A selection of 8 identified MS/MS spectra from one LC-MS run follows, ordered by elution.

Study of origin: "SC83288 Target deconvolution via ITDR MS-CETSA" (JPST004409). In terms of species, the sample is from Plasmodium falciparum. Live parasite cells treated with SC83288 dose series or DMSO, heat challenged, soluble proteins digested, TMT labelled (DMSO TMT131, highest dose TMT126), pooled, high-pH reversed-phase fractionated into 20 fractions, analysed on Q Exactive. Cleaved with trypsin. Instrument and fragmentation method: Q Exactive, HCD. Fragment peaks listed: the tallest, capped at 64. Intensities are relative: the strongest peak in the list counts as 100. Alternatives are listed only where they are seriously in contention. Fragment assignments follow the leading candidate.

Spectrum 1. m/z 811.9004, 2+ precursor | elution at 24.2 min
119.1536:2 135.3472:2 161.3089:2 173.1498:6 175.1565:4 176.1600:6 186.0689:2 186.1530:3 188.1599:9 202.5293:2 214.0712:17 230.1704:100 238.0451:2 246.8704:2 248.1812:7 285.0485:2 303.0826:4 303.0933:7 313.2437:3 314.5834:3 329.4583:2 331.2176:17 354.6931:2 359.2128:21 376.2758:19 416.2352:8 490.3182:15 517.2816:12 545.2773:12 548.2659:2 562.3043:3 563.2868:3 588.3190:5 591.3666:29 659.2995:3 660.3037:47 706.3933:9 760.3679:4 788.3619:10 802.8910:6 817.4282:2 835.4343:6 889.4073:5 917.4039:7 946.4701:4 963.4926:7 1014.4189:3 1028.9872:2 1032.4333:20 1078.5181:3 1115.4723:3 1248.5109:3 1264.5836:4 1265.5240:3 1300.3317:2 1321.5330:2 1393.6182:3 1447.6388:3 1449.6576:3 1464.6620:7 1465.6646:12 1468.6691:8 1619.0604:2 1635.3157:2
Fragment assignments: 376.2758 (y1), 490.3182 (y2), 591.3666 (y3), 706.3933 (y4), 835.4343 (y5), 963.4926 (y6), 1078.5181 (y7), 1264.5836 (y9), 359.2128 (b1), 416.2352 (b2), 545.2773 (b3), 660.3037 (b4), 788.3619 (b5), 917.4039 (b6), 1032.4333 (b7), 817.4282 (y5-H2O), 946.4701 (y6-NH3), 1014.4189 (b7-H2O), 1115.4723 (b8-H2O), 331.2176 (a1), 517.2816 (a3), 760.3679 (a5), 889.4073 (a6), 802.8910 (prec-H2O^2), 230.1704 (cleaved tag)
Peptide candidates:
- [+229.1629]-EGEDQEDTNK[+229.1629] (firm)
Theoretical neutral mass: 1621.7837 Da
Mass error: +1.6 ppm
Protein match: HECT-type E3 ubiquitin transferase (PF3D7_0704600, C0H4K6)
Order not shown by the fragments: none

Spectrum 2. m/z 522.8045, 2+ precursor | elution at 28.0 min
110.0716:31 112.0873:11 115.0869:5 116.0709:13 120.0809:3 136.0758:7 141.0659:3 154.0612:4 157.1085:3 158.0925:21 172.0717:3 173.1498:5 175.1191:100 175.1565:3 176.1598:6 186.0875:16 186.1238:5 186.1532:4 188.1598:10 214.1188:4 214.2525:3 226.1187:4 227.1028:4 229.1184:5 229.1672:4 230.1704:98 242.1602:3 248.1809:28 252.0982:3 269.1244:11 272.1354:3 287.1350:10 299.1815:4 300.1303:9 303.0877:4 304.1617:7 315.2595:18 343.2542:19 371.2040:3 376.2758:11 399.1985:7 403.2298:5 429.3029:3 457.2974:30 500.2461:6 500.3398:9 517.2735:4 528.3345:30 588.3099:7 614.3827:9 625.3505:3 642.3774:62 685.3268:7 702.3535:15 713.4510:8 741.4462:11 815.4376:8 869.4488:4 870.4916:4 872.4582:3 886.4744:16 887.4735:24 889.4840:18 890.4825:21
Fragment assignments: 175.1191 (y1), 304.1617 (y2), 403.2298 (y3), 517.2735 (y4), 588.3099 (y5), 702.3535 (y6), 343.2542 (b1), 457.2974 (b2), 528.3345 (b3), 642.3774 (b4), 741.4462 (b5), 870.4916 (b6), 157.1085 (y1-H2O), 158.0925 (y1-NH3), 287.1350 (y2-NH3), 500.2461 (y4-NH3), 685.3268 (y6-NH3), 625.3505 (b4-NH3), 315.2595 (a1), 429.3029 (a2), 500.3398 (a3), 614.3827 (a4), 713.4510 (a5), 186.0875 (int. NA), 186.1238 (int. NV-CO), 214.1188 (int. NV), 229.1184 (int. VE), 300.1303 (int. NAN), 399.1985 (int. NANV), 112.0873 (Imm-R-NH3), 230.1704 (cleaved tag)
Peptide candidates:
- [+229.1629]-INANVER (firm)
Theoretical neutral mass: 1043.5926 Da
Mass error: +1.7 ppm
Protein match: U5 small nuclear ribonucleoprotein component, putative (PF3D7_1003800, Q8IJZ9)
Order not shown by the fragments: none

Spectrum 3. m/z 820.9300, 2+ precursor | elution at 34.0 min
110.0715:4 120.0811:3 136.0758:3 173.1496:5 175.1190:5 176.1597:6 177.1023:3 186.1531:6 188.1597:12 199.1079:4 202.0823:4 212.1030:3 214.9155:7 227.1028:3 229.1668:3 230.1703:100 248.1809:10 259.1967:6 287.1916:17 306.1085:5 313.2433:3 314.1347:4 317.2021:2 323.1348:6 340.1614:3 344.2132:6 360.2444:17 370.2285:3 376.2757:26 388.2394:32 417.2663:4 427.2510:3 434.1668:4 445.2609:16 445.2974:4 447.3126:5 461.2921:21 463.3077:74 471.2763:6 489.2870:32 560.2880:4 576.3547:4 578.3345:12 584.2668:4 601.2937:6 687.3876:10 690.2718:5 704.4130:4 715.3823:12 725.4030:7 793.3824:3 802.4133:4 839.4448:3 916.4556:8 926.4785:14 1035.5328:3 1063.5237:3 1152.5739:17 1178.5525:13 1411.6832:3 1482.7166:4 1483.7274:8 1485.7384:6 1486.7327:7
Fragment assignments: 376.2757 (y1), 463.3077 (y2), 578.3345 (y3), 725.4030 (y4), 839.4448 (y5), 926.4785 (y6), 1152.5739 (y8), 287.1916 (b1), 388.2394 (b2), 489.2870 (b3), 715.3823 (b5), 802.4133 (b6), 916.4556 (b7), 1063.5237 (b8), 1178.5525 (b9), 445.2974 (y2-H2O), 370.2285 (b2-H2O), 471.2763 (b3-H2O), 259.1967 (a1), 360.2444 (a2), 461.2921 (a3), 687.3876 (a5), 1035.5328 (a8), 199.1079 (int. TP), 202.0823 (int. SN), 227.1028 (int. PE), 314.1347 (int. PES), 690.2718 (int. PESNFD), 120.0811 (Imm-F), 230.1703 (cleaved tag)
Peptide candidates:
- [+229.1629]-GTTPESNFDSK[+229.1629] (firm)
Theoretical neutral mass: 1639.8459 Da
Mass error: -0.3 ppm
Order not shown by the fragments: P4-E5

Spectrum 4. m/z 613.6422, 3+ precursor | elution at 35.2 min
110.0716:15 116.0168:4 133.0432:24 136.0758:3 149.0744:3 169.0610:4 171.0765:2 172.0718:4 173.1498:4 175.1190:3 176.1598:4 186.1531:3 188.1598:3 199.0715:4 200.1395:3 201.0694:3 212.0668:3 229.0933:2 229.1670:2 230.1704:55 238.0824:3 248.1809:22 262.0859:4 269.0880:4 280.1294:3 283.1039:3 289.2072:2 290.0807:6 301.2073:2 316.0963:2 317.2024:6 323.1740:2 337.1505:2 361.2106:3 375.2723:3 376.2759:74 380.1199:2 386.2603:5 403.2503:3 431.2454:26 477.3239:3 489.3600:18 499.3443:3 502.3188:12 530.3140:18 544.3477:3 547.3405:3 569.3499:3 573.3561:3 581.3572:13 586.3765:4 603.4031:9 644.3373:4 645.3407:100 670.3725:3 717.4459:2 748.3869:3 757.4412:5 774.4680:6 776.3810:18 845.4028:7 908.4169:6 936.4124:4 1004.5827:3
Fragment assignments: 376.2759 (y1), 489.3600 (y2), 603.4031 (y3), 717.4459 (y4), 774.4680 (y5), 317.2024 (b1), 431.2454 (b2), 530.3140 (b3), 645.3407 (b4), 776.3810 (b5), 936.4124 (b6), 586.3765 (y3-NH3), 757.4412 (y5-NH3), 289.2072 (a1), 403.2503 (a2), 502.3188 (a3), 748.3869 (a5), 908.4169 (a6), 172.0718 (int. GN), 229.0933 (int. NN), 262.0859 (int. C[+57.0215]E-CO), 290.0807 (int. C[+57.0215]E), 133.0432 (Imm-C(cam)), 230.1704 (cleaved tag)
Peptide candidates:
- [+229.1629]-SNVDMC[+57.0215]EGNNIK[+229.1629] (firm)
Theoretical neutral mass: 1837.9068 Da
Mass error: -1.1 ppm
Protein match: non-specific serine/threonine protein kinase (PF3D7_0805700, C0H4R8)
Order not shown by the fragments: none

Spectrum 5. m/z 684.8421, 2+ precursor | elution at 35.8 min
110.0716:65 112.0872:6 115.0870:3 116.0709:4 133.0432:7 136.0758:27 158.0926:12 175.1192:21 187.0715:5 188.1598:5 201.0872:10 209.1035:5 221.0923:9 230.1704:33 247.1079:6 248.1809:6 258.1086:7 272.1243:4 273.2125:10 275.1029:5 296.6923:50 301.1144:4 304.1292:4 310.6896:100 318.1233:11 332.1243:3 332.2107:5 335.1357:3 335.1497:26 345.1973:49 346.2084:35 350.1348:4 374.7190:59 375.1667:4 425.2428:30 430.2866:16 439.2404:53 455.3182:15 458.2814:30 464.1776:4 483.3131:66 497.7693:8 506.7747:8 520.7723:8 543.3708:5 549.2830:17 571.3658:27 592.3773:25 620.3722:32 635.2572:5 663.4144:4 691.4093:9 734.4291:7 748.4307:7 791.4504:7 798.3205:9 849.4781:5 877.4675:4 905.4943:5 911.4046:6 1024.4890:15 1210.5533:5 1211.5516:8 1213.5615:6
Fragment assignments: 175.1192 (y1), 335.1497 (y2), 635.2572 (y5), 798.3205 (y6), 911.4046 (y7), 1024.4890 (y8), 345.1973 (b1), 458.2814 (b2), 571.3658 (b3), 734.4291 (b4), 791.4504 (b5), 905.4943 (b6), 158.0926 (y1-NH3), 318.1233 (y2-NH3), 430.2866 (a2), 543.3708 (a3), 301.1144 (int. GNE), 335.1357 (int. YGN), 464.1776 (int. YGNE), 112.0872 (Imm-R-NH3), 133.0432 (Imm-C(cam)), 136.0758 (Imm-Y), 230.1704 (cleaved tag)
Peptide candidates:
- [+229.1629]-DIIYGNEC[+57.0215]R (firm)
Theoretical neutral mass: 1367.6706 Da
Mass error: -0.7 ppm
Protein match: 60 kDa chaperonin (PF3D7_1232100, Q8I0V3)
Order not shown by the fragments: none

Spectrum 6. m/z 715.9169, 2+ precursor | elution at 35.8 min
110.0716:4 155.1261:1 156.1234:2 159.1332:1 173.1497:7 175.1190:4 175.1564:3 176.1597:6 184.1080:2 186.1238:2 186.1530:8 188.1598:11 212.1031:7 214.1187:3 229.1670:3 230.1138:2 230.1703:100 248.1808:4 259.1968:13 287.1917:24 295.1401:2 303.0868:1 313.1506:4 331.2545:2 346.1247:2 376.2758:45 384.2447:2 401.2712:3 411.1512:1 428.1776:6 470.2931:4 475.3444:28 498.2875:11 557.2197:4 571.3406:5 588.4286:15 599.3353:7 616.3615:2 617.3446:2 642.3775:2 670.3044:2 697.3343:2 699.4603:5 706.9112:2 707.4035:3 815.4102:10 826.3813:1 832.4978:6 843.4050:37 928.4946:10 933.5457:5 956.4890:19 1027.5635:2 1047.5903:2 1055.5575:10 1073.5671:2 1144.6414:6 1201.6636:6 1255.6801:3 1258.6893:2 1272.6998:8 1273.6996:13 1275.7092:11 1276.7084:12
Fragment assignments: 376.2758 (y1), 475.3444 (y2), 588.4286 (y3), 832.4978 (y5), 933.5457 (y6), 1047.5903 (y7), 1144.6414 (y8), 287.1917 (b1), 384.2447 (b2), 498.2875 (b3), 599.3353 (b4), 843.4050 (b6), 956.4890 (b7), 1055.5575 (b8), 699.4603 (y4-H2O), 697.3343 (b5-NH3), 826.3813 (b6-NH3), 259.1968 (a1), 470.2931 (a3), 571.3406 (a4), 815.4102 (a6), 928.4946 (a7), 1027.5635 (a8), 706.9112 (prec-H2O^2), 707.4035 (prec-NH3^2), 184.1080 (int. PN-CO), 212.1031 (int. PN), 295.1401 (int. PNT-H2O), 313.1506 (int. PNT), 346.1247 (int. TDE), 428.1776 (int. PNTD), 557.2197 (int. PNTDE), 670.3044 (int. PNTDEI), 230.1703 (cleaved tag)
Peptide candidates:
- [+229.1629]-GPNTDEIVK[+229.1629] (firm)
Theoretical neutral mass: 1429.8182 Da
Mass error: +0.7 ppm
Protein match: Antigen 332, DBL-like protein (PF3D7_1149000, Q8IHN4)
Order not shown by the fragments: D5-E6

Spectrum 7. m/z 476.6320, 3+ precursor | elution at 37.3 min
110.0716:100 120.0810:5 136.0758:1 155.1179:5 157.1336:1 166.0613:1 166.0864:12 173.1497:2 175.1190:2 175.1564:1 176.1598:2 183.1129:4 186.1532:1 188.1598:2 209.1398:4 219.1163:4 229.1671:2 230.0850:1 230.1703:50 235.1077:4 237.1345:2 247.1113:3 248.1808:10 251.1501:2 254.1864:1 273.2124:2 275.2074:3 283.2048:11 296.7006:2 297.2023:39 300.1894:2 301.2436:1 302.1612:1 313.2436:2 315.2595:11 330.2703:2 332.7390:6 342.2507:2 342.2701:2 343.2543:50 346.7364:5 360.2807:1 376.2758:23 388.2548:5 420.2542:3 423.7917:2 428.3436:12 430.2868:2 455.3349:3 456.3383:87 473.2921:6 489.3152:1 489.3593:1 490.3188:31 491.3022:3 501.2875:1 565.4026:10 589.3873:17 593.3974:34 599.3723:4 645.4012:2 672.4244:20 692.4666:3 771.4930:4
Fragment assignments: 376.2758 (y1), 490.3188 (y2), 589.3873 (y3), 343.2543 (b1), 456.3383 (b2), 593.3974 (b3), 297.2023 (b3^2), 692.4666 (b4), 346.7364 (b4^2), 420.2542 (b5^2), 473.2921 (y2-NH3), 672.4244 (y4-CH4SO), 771.4930 (y5-CH4SO), 315.2595 (a1), 428.3436 (a2), 565.4026 (a3), 209.1398 (int. HV-CO), 219.1163 (int. VM[+15.9949]-CO), 237.1345 (int. HV), 247.1113 (int. VM[+15.9949]), 251.1501 (int. IH), 110.0716 (Imm-H), 230.1703 (cleaved tag)
Peptide candidates:
- [+229.1629]-LIHVM[+15.9949]VNK[+229.1629] (firm)
Theoretical neutral mass: 1426.8736 Da
Mass error: +0.4 ppm
Protein match: Large ribosomal subunit protein uL22 (PF3D7_1351400, Q8IDI5)
Order not shown by the fragments: none

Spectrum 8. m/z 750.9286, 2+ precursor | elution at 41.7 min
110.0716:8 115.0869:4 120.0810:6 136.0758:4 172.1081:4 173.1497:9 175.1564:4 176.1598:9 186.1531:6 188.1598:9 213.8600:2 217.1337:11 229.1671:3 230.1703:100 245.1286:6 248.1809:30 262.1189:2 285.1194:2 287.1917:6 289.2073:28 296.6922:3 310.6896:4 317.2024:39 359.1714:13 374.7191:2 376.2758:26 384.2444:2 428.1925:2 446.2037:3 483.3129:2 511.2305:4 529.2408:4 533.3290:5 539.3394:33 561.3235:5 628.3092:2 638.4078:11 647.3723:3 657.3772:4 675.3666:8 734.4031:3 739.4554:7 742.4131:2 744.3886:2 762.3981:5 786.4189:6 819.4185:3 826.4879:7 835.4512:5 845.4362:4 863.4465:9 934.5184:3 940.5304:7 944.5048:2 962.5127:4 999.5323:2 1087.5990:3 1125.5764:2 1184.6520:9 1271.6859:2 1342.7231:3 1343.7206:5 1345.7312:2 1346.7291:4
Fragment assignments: 376.2758 (y1), 539.3394 (y2), 638.4078 (y3), 739.4554 (y4), 826.4879 (y5), 940.5304 (y6), 1087.5990 (y7), 1184.6520 (y8), 317.2024 (b1), 561.3235 (b3), 675.3666 (b4), 762.3981 (b5), 863.4465 (b6), 962.5127 (b7), 1125.5764 (b8), 744.3886 (b5-H2O), 845.4362 (b6-H2O), 944.5048 (b7-H2O), 289.2073 (a1), 533.3290 (a3), 647.3723 (a4), 734.4031 (a5), 835.4512 (a6), 934.5184 (a7), 742.4131 (prec-NH3^2), 217.1337 (int. PF-CO), 245.1286 (int. PF), 262.1189 (int. FN), 359.1714 (int. PFN), 446.2037 (int. PFNS), 120.0810 (Imm-F), 136.0758 (Imm-Y), 230.1703 (cleaved tag)
Peptide candidates:
- [+229.1629]-SPFNSTVYK[+229.1629] (firm)
Theoretical neutral mass: 1499.8390 Da
Mass error: +2.4 ppm
Protein match: Inositol-3-phosphate synthase 1 (INO1, Q8I3Y8)
Order not shown by the fragments: none